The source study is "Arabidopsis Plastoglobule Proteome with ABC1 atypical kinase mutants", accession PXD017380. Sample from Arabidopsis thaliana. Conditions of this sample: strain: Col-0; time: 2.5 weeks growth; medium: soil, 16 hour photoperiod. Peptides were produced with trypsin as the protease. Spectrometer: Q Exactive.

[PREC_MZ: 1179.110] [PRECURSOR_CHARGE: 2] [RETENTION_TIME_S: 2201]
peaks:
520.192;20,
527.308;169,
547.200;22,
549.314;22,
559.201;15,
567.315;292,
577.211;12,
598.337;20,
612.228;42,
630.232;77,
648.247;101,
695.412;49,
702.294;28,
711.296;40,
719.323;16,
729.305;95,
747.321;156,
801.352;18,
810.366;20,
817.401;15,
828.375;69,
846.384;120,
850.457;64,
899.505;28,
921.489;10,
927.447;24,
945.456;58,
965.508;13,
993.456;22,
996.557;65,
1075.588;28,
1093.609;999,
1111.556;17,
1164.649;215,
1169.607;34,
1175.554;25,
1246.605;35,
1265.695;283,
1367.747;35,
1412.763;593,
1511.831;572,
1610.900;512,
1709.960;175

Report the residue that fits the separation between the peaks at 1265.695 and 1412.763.
The spacing comes out at 147.068. That corresponds to phenylalanine (F), residue mass 147.068.

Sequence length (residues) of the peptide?
Residue count: 23.

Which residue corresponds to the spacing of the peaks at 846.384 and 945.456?
Subtraction gives 99.072, which matches the residue mass of valine (V) (99.068).

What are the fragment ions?
y5 (567.315), y6 (695.412), y8 (899.505), y9 (996.557), y10 (1093.609), y11 (1164.649), y12 (1265.695), y13 (1412.763), y14 (1511.831), y15 (1610.900), y16 (1709.960), b5 (520.192), b6 (577.211), b7 (648.247), b8 (747.321), b9 (846.384), b10 (945.456), y10-H2O (1075.588), b6-H2O (559.201), b8-H2O (729.305), b9-H2O (828.375), b10-H2O (927.447), b12-H2O (1175.554), b13-H2O (1246.605), a8 (719.323)

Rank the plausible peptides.
TSDDTGAVVVFTAPPGFKPPEPK
Confidence: confident

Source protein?
GST N-terminal domain-containing protein (Q8LAP7), residues 51 to 73 (other genes whose proteins hold it: 3).

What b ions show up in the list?
b5, b6, b7, b8, b9 and b10.

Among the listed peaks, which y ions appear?
y5, y6, y8, y9, y10, y11, y12, y13, y14, y15 and y16.

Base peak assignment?
The signal at m/z 1093.609 is annotated y10: the last 10 residues (PPGFKPPEPK), charge 1+.